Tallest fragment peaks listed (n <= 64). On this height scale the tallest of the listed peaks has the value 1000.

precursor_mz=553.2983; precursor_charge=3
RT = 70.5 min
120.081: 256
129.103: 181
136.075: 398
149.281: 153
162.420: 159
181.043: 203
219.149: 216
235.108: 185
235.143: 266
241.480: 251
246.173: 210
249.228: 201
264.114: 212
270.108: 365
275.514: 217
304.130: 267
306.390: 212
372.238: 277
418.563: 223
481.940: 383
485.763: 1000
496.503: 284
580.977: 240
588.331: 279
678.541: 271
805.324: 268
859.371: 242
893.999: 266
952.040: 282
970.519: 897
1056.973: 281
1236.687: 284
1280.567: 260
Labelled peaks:
- y6+, 588.331
- y10+, 970.519
- y10++, 485.763
- y1-H2O+, 129.103
- a2+, 235.143
- internal-PGD, 270.108
- imm. Y, 136.075
Candidate sequences:
#1 VYASVPAPGDIEGALAK | low, 60%

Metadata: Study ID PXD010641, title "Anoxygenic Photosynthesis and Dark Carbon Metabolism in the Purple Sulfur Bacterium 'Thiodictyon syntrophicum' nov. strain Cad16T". The sample material stems from Candidatus Thiodictyon syntrophicum str. Cad16. Sample conditions: strain: Cad16T; genome: GCA_002813775.1; material: cells from in situ dialysis bag culture; medium: autotrophic Pfennig's medium II; setting: Lake Cadagno chemocline, in situ. Proteins were subjected to digestion with trypsin. The mass spectrometer used was Q Exactive, with HCD as the fragmentation method.